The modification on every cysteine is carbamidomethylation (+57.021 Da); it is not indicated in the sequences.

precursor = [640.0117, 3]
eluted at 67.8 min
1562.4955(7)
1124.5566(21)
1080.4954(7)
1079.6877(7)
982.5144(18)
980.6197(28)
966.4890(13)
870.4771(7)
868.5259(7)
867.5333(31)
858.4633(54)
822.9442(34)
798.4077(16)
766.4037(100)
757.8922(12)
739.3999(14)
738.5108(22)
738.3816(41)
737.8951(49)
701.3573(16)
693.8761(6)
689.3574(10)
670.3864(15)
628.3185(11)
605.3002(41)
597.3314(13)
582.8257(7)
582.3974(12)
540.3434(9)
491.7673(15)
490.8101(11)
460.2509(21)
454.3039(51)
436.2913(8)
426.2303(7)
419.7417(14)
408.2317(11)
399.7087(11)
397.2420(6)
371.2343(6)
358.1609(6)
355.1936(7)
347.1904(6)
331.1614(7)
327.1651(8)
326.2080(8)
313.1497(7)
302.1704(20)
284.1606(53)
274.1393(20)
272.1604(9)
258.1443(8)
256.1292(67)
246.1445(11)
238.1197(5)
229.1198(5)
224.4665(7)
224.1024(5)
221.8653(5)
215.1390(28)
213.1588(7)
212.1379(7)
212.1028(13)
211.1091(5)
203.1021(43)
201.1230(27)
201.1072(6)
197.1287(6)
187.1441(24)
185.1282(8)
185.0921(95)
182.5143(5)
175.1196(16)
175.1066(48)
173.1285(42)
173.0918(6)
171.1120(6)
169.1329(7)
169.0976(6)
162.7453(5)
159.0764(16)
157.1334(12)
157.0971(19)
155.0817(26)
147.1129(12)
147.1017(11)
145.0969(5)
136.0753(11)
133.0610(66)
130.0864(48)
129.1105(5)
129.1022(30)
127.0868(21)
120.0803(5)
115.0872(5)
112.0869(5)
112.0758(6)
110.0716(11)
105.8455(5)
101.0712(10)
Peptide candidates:
#1 TTALGPPRPPPLDSQTNR (confidence 0.90)
Elemental formula: C82H136N26O27
Calculated mass: 1917.0068 Da
Error: +3.4 ppm
Matched intensity: 36%
Bond coverage: 8 of 17
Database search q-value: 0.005
Species: Chlamydomonas reinhardtii
Peak assignments:
* 766.4037 = y14 2+
* 185.0921 = b2-H2O
* 256.1292 = b3-H2O
* 858.4633 = y16 2+
* 737.8951 = y13 2+
* 175.1066 = a2
* 203.1021 = b2
* 605.3002 = y5
* 822.9442 = y15 2+
* 1124.5566 = y10
* 274.1393 = b3
* 175.1196 = y1
* 757.8922 = y14-NH3 2+
* 246.1445 = a3
* 689.3574 = y12 2+
* 101.0712 = Imm-Q
* 426.2303 = b5-H2O
* 112.0869 = Imm-R-NH3

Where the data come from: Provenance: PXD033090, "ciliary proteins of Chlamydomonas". Source species: Chlamydomonas reinhardtii. The proteins were cleaved with trypsin. Recorded with HCD fragmentation (instrument: Q Exactive HF).